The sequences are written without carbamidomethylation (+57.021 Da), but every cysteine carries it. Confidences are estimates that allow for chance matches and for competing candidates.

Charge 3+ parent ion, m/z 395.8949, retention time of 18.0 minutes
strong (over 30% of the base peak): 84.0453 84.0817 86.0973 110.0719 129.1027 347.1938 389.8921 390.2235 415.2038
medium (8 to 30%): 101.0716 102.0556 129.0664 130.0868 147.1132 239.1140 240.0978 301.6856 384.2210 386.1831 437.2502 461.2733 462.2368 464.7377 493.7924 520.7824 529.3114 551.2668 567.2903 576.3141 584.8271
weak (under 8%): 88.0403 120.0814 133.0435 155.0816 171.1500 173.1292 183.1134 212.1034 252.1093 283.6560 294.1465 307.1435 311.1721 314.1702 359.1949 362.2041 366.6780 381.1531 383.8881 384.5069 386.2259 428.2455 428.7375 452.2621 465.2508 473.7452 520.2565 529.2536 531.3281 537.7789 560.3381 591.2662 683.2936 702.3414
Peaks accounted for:
- y1, 147.11
- y4, 531.33
- y5++, 301.69
- y7++, 437.25
- y8++, 493.79
- y9++, 529.31
- y1-H2O, 129.10
- y1-NH3, 130.09
- y7-H2O++, 428.25
- y7-NH3++, 428.74
- b4-NH3, 452.26
- b5-NH3, 567.29
- b5-H2O++, 283.66
- b8-NH3++, 462.24
- a1, 101.07
- parent-H2O+++, 389.89
- parent-NH3+++, 390.22
- imm E-H2O, 84.05
- imm K-NH3, 84.08
- imm L/I, 86.10
- imm D, 88.04
- imm E, 102.06
Likeliest peptide: QAIRDAERVK
Reliability: 99%
Mods: none
Elemental formula: C49H88N18O16
Error: +0.3 ppm
Explained intensity: 55%
Bond coverage: 6 of 9
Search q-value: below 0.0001
Precursor neutral mass: 1184.663 Da

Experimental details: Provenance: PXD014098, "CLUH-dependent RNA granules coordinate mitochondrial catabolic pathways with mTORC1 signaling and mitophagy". Origin (species): Mus musculus. Proteolysis: trypsin. Note that the data were acquired on Q Exactive with HCD fragmentation.